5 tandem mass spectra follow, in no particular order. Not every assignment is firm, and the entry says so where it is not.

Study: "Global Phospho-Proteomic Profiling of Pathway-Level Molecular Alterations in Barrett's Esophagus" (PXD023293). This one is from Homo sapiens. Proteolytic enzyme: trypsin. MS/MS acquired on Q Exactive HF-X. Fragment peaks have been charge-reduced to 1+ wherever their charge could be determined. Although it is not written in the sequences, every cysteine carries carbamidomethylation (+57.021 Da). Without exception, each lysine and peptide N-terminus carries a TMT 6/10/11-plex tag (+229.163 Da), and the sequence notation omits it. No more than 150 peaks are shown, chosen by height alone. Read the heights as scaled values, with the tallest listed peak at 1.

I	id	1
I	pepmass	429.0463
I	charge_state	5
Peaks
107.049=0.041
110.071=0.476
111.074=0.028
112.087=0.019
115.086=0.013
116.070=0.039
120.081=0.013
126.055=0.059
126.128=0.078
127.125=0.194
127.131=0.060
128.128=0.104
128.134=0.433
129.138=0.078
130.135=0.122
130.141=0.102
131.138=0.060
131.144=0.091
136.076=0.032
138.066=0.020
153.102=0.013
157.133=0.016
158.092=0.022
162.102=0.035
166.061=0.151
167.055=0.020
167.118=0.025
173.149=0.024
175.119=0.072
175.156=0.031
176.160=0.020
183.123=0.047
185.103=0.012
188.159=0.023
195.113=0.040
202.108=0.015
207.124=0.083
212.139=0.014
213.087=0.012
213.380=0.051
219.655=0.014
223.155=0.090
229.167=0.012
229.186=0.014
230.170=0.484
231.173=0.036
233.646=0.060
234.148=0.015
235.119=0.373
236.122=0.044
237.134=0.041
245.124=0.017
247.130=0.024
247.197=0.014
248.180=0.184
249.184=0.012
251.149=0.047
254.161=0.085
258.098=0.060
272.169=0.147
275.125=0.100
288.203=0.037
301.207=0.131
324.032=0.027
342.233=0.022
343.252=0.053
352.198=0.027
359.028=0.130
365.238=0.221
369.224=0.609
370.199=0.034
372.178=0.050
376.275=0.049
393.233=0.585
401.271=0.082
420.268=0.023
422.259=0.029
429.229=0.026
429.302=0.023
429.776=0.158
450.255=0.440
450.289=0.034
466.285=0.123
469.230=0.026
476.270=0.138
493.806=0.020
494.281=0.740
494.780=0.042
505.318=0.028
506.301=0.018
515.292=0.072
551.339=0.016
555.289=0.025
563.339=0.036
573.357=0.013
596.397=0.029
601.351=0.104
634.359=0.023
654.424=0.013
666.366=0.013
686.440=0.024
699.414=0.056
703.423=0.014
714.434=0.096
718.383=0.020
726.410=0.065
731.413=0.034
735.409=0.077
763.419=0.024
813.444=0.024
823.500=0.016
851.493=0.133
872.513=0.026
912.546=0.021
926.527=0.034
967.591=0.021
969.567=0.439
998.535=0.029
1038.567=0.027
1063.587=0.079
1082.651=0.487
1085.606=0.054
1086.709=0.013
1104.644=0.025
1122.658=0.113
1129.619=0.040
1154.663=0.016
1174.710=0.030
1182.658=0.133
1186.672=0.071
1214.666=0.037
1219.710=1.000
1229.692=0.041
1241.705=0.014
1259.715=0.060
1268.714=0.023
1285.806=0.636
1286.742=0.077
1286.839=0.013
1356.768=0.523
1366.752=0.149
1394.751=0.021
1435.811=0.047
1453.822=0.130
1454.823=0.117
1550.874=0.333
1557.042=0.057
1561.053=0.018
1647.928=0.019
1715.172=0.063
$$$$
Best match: YTPPPHHIGKGEPRP
Assignment confidence: near certain
Cleavages seen: 13 of 14; Neutral mass: 2140.195 Da
Ion assignments: 110.071 [imm(H)], 111.074 [imm(H) isotope], 112.087 [imm(R-NH3)], 116.070 [y1], 126.128 [reporter ion], 127.125 [reporter ion], 127.131 [reporter ion], 128.128 [reporter ion], 128.134 [reporter ion], 129.138 [reporter ion], 130.135 [reporter ion], 130.141 [reporter ion], 131.138 [reporter ion], 131.144 [reporter ion], 136.076 [imm(Y)], 167.118 [internal PP-CO], 195.113 [internal PP], 207.124 [internal PH-CO], 223.155 [internal HI-CO], 230.170 [tag ion], 231.173 [tag ion isotope], 235.119 [internal PH], 236.122 [internal PH isotope], 247.130 [internal HH-CO], 251.149 [internal HI], 254.161 [y2-H2O], 272.169 [y2], 275.125 [internal HH], 352.198 [y3-NH3], 365.238 [a1], 369.224 [y3], 372.178 [internal PHH], 393.233 [b1], 466.285 [a2], 469.230 [internal PPHH], 476.270 [b2-H2O], 494.281 [b2], 555.289 [y5], 563.339 [a3], 601.351 [y9-H2O++], 912.546 [y6], 969.567 [y7], 1082.651 [y8], 1219.710 [y9], 1356.768 [y10], 1435.811 [y11-H2O], 1453.822 [y11], 1454.823 [y11 isotope], 1550.874 [y12], 1647.928 [y13]

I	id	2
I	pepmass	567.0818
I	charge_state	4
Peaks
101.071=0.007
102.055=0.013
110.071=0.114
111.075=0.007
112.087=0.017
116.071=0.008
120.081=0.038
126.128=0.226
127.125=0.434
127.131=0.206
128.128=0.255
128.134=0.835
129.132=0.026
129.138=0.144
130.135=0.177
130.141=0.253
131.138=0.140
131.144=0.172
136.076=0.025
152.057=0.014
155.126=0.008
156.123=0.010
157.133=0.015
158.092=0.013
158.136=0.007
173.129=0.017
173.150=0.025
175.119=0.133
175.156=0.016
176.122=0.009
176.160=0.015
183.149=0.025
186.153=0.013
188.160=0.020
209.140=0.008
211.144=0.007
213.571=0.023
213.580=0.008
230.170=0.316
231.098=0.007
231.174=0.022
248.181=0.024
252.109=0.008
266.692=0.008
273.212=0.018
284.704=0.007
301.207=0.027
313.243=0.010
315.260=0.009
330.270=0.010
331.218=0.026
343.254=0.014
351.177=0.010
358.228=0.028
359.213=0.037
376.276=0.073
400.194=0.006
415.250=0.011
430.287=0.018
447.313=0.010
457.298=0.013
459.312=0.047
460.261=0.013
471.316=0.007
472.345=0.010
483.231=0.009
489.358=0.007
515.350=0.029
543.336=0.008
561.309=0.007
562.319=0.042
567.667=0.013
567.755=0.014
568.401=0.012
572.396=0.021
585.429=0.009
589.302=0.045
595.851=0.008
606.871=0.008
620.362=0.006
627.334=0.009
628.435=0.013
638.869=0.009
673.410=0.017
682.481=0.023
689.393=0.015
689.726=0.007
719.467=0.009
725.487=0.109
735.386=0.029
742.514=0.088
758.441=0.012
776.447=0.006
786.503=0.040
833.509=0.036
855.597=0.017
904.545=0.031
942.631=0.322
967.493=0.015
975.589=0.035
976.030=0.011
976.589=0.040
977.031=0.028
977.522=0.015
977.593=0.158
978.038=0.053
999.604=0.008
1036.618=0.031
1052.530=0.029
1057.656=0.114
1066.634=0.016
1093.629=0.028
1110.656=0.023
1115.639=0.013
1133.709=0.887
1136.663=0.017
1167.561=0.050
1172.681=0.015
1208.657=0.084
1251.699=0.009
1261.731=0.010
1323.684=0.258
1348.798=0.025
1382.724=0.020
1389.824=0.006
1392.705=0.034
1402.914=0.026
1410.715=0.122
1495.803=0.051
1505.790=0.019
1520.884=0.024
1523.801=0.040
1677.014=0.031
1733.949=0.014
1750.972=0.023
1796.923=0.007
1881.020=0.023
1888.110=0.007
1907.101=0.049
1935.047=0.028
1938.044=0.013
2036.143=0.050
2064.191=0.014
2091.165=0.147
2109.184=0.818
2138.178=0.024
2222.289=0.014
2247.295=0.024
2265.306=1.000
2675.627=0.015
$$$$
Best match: ETEFKDDSLPIKR
Assignment confidence: near certain
Cleavages seen: 10 of 12; Neutral mass: 2264.298 Da
Ion assignments: 102.055 [imm(E)], 112.087 [imm(R-NH3)], 120.081 [imm(F)], 126.128 [reporter ion], 127.125 [reporter ion], 127.131 [reporter ion], 128.128 [reporter ion], 128.134 [reporter ion], 129.132 [reporter ion], 129.138 [reporter ion], 130.135 [reporter ion], 130.141 [reporter ion], 131.138 [reporter ion], 131.144 [reporter ion], 158.092 [y1-NH3], 175.119 [y1], 176.122 [y1 isotope], 230.170 [tag ion], 231.174 [tag ion isotope], 266.692 [y2++], 331.218 [a1], 359.213 [b1], 460.261 [b2], 515.350 [y2-NH3], 561.309 [a3], 568.401 [internal PIK], 589.302 [b3], 620.362 [internal FKD], 628.435 [y3-NH3], 725.487 [y4-NH3], 735.386 [internal FKDD], 742.514 [y4], 855.597 [y5], 942.631 [y6], 1057.656 [y7], 1093.629 [b5], 1172.681 [y8], 1208.657 [b6], 1323.684 [b7], 1382.724 [a8], 1392.705 [b8-H2O], 1410.715 [b8], 1495.803 [a9], 1505.790 [b9-H2O], 1523.801 [b9], 1677.014 [y10], 1733.949 [b11], 1907.101 [y12], 2265.306 [prec]

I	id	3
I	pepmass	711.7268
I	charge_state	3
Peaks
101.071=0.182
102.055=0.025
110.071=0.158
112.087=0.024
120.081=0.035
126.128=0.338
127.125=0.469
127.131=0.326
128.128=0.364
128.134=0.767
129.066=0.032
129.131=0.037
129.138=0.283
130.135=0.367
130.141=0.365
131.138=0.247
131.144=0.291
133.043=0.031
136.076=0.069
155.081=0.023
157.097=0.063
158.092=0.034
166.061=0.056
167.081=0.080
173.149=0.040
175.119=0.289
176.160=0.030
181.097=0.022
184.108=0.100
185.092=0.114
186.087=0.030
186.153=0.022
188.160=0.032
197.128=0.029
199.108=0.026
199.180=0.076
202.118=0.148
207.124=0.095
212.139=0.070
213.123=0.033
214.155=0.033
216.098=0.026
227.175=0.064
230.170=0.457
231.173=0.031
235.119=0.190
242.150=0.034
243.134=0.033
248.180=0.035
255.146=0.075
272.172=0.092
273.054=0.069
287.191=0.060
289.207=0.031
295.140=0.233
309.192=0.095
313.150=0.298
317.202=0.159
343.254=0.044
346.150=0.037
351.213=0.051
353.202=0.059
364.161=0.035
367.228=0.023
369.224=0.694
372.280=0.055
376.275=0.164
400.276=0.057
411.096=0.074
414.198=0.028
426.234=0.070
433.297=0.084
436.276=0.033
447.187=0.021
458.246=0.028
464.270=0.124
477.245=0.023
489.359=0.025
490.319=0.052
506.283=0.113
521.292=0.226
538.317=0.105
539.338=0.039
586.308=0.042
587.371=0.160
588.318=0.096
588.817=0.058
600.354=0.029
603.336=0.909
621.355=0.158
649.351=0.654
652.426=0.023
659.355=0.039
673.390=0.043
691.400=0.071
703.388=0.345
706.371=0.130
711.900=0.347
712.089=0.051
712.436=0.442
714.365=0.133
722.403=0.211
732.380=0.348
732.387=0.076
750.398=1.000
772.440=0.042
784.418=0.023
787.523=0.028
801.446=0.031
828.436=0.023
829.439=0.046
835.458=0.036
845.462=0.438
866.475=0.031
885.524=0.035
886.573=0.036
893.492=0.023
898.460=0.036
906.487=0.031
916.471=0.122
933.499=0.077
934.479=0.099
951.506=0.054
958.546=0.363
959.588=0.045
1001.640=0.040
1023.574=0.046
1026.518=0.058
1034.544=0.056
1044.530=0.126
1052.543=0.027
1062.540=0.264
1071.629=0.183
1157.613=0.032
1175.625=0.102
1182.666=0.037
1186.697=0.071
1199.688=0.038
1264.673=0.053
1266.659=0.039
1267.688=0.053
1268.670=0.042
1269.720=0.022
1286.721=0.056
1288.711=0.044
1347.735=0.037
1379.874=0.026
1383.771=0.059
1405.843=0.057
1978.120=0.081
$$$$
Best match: SFGQTPSQLLIEPHPPR
Assignment confidence: near certain
Cleavages seen: 16 of 16; Neutral mass: 2132.159 Da
Ion assignments: 101.071 [imm(Q)], 102.055 [imm(E)], 110.071 [imm(H)], 112.087 [imm(R-NH3)], 120.081 [imm(F)], 126.128 [reporter ion], 127.125 [reporter ion], 127.131 [reporter ion], 128.128 [reporter ion], 128.134 [reporter ion], 129.131 [reporter ion], 129.138 [reporter ion], 130.135 [reporter ion], 130.141 [reporter ion], 131.138 [reporter ion], 131.144 [reporter ion], 157.097 [internal PS-CO], 158.092 [y1-NH3], 167.081 [internal PS-H2O], 175.119 [y1], 181.097 [internal TP-H2O], 185.092 [internal PS], 186.087 [internal GQ], 199.108 [internal TP], 199.180 [internal LL-CO], 207.124 [internal PH-CO], 214.155 [internal QL-CO], 216.098 [internal SQ], 227.175 [internal LL], 230.170 [tag ion], 231.173 [tag ion isotope], 235.119 [internal PH], 242.150 [internal QL], 243.134 [internal IE], 255.146 [y2-NH3], 272.172 [y2], 289.207 [a1], 295.140 [internal PSQ-H2O], 313.150 [internal PSQ], 317.202 [b1], 346.150 [internal EPH-H2O], 351.213 [y3-H2O], 364.161 [internal EPH], 369.224 [y3], 414.198 [internal QTPS], 426.234 [internal PSQL], 436.276 [a2], 464.270 [b2], 477.245 [internal IEPH], 506.283 [y4], 521.292 [b3], 586.308 [y5-NH3], 600.354 [y10++], 603.336 [y5], 621.355 [a4], 649.351 [b4], 714.365 [y6-H2O], 722.403 [a5], 732.380 [y6], 732.387 [b5-H2O], 750.398 [b5], 828.436 [y7-NH3], 829.439 [b6-H2O], 835.458 [y15++], 845.462 [y7], 906.487 [a7], 916.471 [b7-H2O], 934.479 [b7], 958.546 [y8], 1034.544 [a8], 1044.530 [b8-H2O], 1062.540 [b8], 1071.629 [y9], 1157.613 [b9-H2O], 1175.625 [b9], 1182.666 [y10-NH3], 1199.688 [y10], 1286.721 [y11], 1288.711 [b10], 1383.771 [y12]

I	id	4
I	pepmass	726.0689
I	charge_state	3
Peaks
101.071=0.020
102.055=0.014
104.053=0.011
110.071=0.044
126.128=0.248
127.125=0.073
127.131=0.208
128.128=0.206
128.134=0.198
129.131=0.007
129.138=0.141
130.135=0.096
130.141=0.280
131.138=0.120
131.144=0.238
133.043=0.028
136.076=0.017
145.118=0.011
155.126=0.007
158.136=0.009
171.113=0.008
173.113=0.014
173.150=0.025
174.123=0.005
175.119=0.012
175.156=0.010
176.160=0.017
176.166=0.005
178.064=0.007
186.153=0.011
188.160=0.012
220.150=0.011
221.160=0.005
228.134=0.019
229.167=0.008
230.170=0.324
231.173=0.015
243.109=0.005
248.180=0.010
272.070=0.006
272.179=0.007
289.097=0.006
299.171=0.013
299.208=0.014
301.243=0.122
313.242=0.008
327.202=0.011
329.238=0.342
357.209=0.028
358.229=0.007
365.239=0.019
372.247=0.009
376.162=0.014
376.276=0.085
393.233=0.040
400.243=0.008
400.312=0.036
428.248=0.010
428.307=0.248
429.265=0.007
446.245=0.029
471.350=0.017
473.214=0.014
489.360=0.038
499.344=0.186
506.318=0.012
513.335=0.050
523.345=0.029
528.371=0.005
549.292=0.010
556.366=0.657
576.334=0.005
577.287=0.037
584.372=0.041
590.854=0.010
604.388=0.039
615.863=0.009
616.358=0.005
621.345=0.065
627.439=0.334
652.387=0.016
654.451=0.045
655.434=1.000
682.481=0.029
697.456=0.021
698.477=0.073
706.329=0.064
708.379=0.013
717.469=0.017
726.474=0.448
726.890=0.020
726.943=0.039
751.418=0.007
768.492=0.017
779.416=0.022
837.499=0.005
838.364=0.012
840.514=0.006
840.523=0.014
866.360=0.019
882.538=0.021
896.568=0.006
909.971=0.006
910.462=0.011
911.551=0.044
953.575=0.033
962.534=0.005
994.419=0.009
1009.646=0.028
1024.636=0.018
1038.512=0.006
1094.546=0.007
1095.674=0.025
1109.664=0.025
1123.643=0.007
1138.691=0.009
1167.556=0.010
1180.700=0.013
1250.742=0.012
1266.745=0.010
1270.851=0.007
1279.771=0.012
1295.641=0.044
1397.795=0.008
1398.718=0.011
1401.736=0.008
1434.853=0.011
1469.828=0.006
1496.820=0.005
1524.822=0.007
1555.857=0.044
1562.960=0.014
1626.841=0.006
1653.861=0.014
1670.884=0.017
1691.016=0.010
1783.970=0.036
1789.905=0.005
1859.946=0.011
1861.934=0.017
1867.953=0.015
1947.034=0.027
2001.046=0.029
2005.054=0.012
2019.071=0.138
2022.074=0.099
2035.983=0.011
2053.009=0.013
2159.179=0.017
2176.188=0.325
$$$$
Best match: YLDSAMQEKEFK
Assignment confidence: very likely
Cleavages seen: 11 of 11; Neutral mass: 2175.185 Da
Ion assignments: 101.071 [imm(Q)], 102.055 [imm(E)], 104.053 [imm(M)], 126.128 [reporter ion], 127.125 [reporter ion], 127.131 [reporter ion], 128.128 [reporter ion], 128.134 [reporter ion], 129.131 [reporter ion], 129.138 [reporter ion], 130.135 [reporter ion], 130.141 [reporter ion], 131.138 [reporter ion], 131.144 [reporter ion], 136.076 [imm(Y)], 230.170 [tag ion], 231.173 [tag ion isotope], 365.239 [a1], 376.276 [y1], 393.233 [b1], 506.318 [b2], 523.345 [y2], 621.345 [b3], 652.387 [y3], 708.379 [b4], 751.418 [a5], 779.416 [b5], 910.462 [b6], 1009.646 [y4], 1038.512 [b7], 1138.691 [y5], 1167.556 [b8], 1266.745 [y6], 1397.795 [y7], 1496.820 [a9], 1524.822 [b9], 1555.857 [y9], 1653.861 [b10], 1670.884 [y10], 1783.970 [y11], 2176.188 [prec]

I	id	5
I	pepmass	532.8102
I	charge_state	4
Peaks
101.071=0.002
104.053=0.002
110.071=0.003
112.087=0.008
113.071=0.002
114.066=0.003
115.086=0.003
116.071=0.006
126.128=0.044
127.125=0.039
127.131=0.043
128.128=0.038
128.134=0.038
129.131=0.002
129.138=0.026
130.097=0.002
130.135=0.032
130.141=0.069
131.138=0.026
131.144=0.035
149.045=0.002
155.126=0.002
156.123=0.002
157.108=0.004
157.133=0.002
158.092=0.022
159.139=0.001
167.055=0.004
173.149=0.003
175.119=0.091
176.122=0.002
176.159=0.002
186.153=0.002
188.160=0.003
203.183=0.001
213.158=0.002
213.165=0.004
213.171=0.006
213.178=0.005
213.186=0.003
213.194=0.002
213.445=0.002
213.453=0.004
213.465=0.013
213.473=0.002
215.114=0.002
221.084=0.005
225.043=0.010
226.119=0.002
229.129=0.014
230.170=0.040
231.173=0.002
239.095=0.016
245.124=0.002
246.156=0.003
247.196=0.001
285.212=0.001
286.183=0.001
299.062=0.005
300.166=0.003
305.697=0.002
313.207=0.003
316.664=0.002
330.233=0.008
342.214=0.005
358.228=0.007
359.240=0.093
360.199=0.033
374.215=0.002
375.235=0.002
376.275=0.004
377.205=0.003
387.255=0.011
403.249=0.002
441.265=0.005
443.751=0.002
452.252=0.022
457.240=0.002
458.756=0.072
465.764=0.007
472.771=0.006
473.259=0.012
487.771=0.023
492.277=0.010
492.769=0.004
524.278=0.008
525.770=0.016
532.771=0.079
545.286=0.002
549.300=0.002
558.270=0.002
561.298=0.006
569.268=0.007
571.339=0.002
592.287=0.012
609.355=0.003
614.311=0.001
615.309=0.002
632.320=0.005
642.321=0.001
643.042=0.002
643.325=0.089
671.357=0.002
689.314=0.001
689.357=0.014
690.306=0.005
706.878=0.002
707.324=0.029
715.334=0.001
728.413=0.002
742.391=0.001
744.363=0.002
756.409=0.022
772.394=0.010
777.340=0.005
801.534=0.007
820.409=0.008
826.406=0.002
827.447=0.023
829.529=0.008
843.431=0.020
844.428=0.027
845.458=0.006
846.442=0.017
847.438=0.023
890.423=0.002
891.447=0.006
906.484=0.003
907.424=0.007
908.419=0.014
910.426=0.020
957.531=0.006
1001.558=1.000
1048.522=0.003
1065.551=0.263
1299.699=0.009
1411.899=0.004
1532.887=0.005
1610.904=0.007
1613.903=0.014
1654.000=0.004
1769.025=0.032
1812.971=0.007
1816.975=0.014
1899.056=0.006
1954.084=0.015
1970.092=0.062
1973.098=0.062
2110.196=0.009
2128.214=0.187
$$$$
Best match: QNKPQKQNDGQR
Assignment confidence: toss-up
Neutral mass: 2127.212 Da
Ion assignments: 101.071 [imm(Q)], 112.087 [imm(R-NH3)], 126.128 [reporter ion], 127.125 [reporter ion], 127.131 [reporter ion], 128.128 [reporter ion], 128.134 [reporter ion], 129.131 [reporter ion], 129.138 [reporter ion], 130.135 [reporter ion], 130.141 [reporter ion], 131.138 [reporter ion], 131.144 [reporter ion], 157.108 [y1-H2O], 158.092 [y1-NH3], 175.119 [y1], 176.122 [y1 isotope], 230.170 [tag ion], 231.173 [tag ion isotope], 330.233 [a1], 358.228 [b1], 360.199 [y3], 609.355 [b10+++], 801.534 [a3], 829.529 [b3], 1299.699 [y9], 1411.899 [b6], 1654.000 [b8], 1769.025 [b9], 1954.084 [b11], 2128.214 [prec]